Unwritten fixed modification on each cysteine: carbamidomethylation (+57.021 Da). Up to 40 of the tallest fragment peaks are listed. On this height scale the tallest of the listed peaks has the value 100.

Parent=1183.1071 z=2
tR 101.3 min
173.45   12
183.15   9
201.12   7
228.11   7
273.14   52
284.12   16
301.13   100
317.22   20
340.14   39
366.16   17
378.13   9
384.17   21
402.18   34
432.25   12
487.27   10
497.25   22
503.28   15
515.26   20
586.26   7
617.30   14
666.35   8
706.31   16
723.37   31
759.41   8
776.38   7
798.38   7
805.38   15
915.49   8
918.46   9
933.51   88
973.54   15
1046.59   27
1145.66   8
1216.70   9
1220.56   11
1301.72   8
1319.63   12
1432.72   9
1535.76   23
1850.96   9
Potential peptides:
#1 HYTLPADSTYAVLPIGYADGLK	confident
Modifications: none
Molecular formula: C110H165N25O33
Precursor error: -0.2 ppm
Share of listed intensity explained: 73%
Bonds covered: 13 of 21
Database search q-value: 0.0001
Protein: Alanine racemase (alr, Q8RGA2)
Organism: Fusobacterium nucleatum
Neutral mass: 2364.200 Da
Explained peaks: a2 at 273.14; int(PAD) at 284.12; b2 at 301.13; y3 at 317.22; b3-H2O at 384.17; b3 at 402.18; y4 at 432.25; a4 at 487.27; b4-H2O at 497.25; y5 at 503.28; b4 at 515.26; int(PIGYAD) at 617.30; y6 at 666.35; y7 at 723.37; b7 at 798.38; y9-H2O at 915.49; y9 at 933.51; y10 at 1046.59; y11 at 1145.66; y12 at 1216.70; b11 at 1220.56; b12 at 1319.63; b13 at 1432.72; y18 at 1850.96

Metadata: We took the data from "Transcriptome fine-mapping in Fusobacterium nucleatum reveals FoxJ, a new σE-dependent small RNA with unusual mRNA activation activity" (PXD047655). Species of origin: Fusobacterium nucleatum subsp. nucleatum ATCC 23726. Protease for the digest: trypsin. Instrument: Orbitrap Fusion (fragmentation by HCD).